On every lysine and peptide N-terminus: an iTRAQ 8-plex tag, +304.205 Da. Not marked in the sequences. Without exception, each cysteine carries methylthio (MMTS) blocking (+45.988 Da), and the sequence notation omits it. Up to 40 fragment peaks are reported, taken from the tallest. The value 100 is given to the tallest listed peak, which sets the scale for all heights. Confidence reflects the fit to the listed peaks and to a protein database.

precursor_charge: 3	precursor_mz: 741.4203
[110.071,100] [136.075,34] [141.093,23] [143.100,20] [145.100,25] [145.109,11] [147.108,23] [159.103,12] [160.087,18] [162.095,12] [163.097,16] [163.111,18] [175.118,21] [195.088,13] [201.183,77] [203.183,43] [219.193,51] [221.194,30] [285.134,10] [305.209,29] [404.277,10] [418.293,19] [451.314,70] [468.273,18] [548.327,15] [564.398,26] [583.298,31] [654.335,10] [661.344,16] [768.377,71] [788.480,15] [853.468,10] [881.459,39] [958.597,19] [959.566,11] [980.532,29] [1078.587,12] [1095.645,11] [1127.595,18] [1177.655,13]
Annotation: {"y1 +K": 451.31, "y2 +I": 564.40, "y4 +SH": 788.48, "y6 +GL": 958.60, "y7 +H": 1095.65, "y7 2+": 548.33, "b1 +Y": 468.27, "b2 +D": 583.30, "b3 +A": 654.34, "b4 +N": 768.38, "b5 +I": 881.46, "b6 +V": 980.53, "b7 +F": 1127.60, "b9 2+ +HG": 661.34, "a5": 853.47, "int(HG)": 195.09, "int(FH)": 285.13, "imm(H)": 110.07, "imm(Y)": 136.08, "cleaved tag": 305.21}
Potential peptides: {"YDANIVFHGLSHIK": 0.99}
PTMs: only the fixed ones
Molecular formula: C89[13C]14H160N26[15N]2O26
Monoisotopic mass: 2221.2469 Da
Error: -3.5 ppm
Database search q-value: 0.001
Protein match: Thiosulfate sulfurtransferase/rhodanese-like domain-containing protein 3 (Tstd3, A0A0V1JC77)
Taxon: Trichinella pseudospiralis
Residues the ladder does not order: S11-H12

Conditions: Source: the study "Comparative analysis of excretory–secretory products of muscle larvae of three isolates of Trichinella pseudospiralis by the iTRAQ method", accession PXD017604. Derived from Trichinella pseudospiralis. Conditions of this sample: material: excretory-secretory products of muscle larvae; time: muscle larva stage; isolates mixed: USA, Australia, Russia (2 channels each). Digestion was done with trypsin. Instrument: Q Exactive.